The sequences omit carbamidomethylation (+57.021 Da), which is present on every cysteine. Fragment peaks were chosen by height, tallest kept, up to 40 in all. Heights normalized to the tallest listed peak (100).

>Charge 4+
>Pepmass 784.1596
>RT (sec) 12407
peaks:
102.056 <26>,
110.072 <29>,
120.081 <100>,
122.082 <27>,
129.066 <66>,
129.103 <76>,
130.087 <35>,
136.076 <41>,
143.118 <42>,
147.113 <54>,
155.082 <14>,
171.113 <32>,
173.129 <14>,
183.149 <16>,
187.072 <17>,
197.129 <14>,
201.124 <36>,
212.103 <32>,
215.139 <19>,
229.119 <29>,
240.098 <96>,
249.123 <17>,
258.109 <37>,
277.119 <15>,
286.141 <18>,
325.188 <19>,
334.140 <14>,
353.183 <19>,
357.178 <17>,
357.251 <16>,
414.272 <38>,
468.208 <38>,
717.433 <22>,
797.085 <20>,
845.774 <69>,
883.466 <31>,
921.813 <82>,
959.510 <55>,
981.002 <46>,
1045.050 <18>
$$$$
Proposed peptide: EQIDIFEGIKDSQAQRMAENLGFVGPLK
ID confidence: 90%
Modified residues: none
Calculated monoisotopic mass: 3132.5914 Da
Matched intensity: 78%
Organism: Homo sapiens
Order not fixed by the main ion series: E1-Q2, F6-I9, D11-L21, G22-V24, P26-L27
Marked peaks: y1 at 147.113, y3 at 357.251, y4 at 414.272, y7 at 717.433, y18^2 at 981.002, y19^2 at 1045.050, y23^3 at 845.774, y24^3 at 883.466, y25^3 at 921.813, y26^3 at 959.510, b2 at 258.109, y1-H2O at 129.103, y1-NH3 at 130.087, b2-H2O at 240.098, b3-H2O at 353.183, b4-H2O at 468.208, a1 at 102.056, internal-GI-CO at 143.118, internal-GP at 155.082, internal-GI at 171.113, internal-EG at 187.072, internal-ID-CO at 201.124, internal-ID at 229.119, internal-FE-CO at 249.123, internal-FE at 277.119, internal-FEG at 334.140, internal-QID at 357.178, imm F at 120.081

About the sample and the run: The sample was prepared from Homo sapiens. Experimental condition: method: Q Exactive, LC-MS/MS. Digestion was done with trypsin. MS/MS fragmentation: HCD.